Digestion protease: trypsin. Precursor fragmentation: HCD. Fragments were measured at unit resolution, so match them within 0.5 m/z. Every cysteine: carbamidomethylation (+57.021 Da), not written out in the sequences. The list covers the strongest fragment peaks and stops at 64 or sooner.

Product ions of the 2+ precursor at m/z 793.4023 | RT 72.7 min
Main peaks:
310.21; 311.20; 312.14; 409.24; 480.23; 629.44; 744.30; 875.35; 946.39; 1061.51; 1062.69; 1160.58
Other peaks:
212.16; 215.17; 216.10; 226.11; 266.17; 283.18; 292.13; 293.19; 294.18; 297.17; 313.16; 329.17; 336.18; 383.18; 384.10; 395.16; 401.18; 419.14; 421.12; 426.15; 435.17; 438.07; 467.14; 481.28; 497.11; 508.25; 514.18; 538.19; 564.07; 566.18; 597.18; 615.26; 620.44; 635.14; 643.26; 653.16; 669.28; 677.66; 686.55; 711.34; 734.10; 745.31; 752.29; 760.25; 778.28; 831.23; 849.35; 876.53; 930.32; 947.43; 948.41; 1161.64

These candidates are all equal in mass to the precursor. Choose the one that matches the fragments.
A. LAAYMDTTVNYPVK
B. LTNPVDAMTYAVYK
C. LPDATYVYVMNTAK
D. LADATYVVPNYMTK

Chosen: B (LTNPVDAMTYAVYK). Matched b and y ions per candidate: 2 for A, 16 for B, 2 for C and 3 for D.

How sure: 99%
Matched peaks:
- 215.17: b2
- 292.13: y2-H2O
- 293.19: y2-NH3
- 310.21: y2
- 311.20: b3-H2O
- 329.17: b3
- 409.24: y3 or b4-NH3
- 426.15: b4
- 480.23: y4
- 481.28: y4 iso1
- 508.25: b5-NH3
- 620.44: y11-H2O++
- 629.44: y11++
- 643.26: y5
- 686.55: y12++
- 711.34: b7
- 744.30: y6
- 745.31: y6 iso1
- 875.35: y7
- 876.53: y7 iso1
- 946.39: y8
- 947.43: y8 iso1
- 1061.51: y9
- 1062.69: y9 iso1
- 1160.58: y10
- 1161.64: y10 iso1